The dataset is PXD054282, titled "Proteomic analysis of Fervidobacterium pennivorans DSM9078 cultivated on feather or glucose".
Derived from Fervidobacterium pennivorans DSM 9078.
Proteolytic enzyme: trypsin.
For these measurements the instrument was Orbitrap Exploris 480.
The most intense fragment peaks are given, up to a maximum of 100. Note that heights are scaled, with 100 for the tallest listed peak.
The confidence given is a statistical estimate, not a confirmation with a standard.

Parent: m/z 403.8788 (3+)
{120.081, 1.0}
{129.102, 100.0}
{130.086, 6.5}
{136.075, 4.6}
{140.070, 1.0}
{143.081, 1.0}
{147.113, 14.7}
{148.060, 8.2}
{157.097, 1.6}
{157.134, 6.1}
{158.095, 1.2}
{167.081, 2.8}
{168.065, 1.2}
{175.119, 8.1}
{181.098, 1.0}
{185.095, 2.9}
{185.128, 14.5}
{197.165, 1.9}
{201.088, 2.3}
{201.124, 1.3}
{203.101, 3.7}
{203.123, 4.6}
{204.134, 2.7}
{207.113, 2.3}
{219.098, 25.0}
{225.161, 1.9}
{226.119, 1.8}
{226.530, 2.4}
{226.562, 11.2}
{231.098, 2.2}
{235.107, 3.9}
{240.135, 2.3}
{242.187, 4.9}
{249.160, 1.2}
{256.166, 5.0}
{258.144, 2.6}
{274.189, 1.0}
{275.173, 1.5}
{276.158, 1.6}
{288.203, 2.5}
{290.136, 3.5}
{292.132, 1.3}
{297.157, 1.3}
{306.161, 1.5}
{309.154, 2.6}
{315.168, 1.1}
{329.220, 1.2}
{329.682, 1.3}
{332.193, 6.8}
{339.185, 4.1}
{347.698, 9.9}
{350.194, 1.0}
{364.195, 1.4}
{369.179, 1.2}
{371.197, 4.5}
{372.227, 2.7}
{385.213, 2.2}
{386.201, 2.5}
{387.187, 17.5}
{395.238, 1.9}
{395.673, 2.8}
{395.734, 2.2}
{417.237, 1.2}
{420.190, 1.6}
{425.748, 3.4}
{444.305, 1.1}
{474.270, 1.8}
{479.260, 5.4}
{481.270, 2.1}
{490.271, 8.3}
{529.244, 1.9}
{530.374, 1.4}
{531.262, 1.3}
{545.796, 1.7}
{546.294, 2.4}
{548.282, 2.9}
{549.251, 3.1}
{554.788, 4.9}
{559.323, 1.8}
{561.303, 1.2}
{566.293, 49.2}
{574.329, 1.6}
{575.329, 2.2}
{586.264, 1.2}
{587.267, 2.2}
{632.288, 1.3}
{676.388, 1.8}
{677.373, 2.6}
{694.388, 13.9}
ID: TEEYKDRLR (good, 90%)
PTMs: none
Explained intensity: 9%
Cleavages seen: 6 of 8
Peaks accounted for:
immonium Y 136.075
y(1)-NH3 158.095
y(1) 175.119
a(2) 203.101
b(2) 231.098
y(2) 288.203
y(6)-NH3²⁺ 417.237
y(6)²⁺ 425.748
y(3) 444.305
y(7)-H2O²⁺ 481.270
y(7)²⁺ 490.271
y(8)²⁺ 554.788